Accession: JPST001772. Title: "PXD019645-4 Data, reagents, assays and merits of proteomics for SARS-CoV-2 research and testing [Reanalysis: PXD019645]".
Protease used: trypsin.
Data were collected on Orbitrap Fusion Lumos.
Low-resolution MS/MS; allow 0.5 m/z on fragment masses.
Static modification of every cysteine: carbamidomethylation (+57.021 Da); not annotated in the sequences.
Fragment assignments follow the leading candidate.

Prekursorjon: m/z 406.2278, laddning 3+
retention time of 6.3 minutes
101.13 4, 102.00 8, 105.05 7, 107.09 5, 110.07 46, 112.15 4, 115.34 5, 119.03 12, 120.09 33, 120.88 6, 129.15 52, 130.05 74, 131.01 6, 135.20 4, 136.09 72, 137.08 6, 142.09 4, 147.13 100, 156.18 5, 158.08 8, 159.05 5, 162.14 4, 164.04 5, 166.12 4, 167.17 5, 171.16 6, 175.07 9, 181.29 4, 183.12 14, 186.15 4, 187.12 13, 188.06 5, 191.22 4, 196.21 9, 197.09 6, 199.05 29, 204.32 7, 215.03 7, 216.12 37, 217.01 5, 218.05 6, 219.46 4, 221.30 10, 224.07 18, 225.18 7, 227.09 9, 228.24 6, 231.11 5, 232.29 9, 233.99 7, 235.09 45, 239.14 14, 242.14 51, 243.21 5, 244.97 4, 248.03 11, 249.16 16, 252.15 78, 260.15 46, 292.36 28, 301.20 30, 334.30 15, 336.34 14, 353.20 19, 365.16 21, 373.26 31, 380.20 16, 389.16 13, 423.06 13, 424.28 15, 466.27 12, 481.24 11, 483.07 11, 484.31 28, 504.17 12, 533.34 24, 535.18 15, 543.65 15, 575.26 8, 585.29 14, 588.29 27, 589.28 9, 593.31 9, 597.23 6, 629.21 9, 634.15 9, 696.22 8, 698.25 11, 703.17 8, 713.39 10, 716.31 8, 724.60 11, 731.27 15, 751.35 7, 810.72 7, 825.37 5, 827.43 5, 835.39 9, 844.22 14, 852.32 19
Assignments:
m/z 147.13: y1 +K
m/z 260.15: y2 +L
m/z 373.26: y3 +L
m/z 187.12: y3++
m/z 588.29: y5 +SQ
m/z 751.35: y6 +Y
m/z 365.16: b3 +LNH
m/z 183.12: b3++
m/z 466.27: b4 +T
m/z 629.21: b5 +Y
m/z 716.31: b6 +S
m/z 129.15: y1-H2O
m/z 242.14: y2-H2O
m/z 484.31: y4-NH3
m/z 835.39: y7-NH3
m/z 698.25: b6-H2O
m/z 110.07: immonium H
m/z 136.09: immonium Y
m/z 589.28: y5 iso1
Candidate: LNHTYSQLLK
ID confidence: 99%
Theoretical neutral mass: 1215.6612 Da
Mass error: +0.3 ppm
Bond coverage: 7 of 9
Observed mass: 1215.662 Da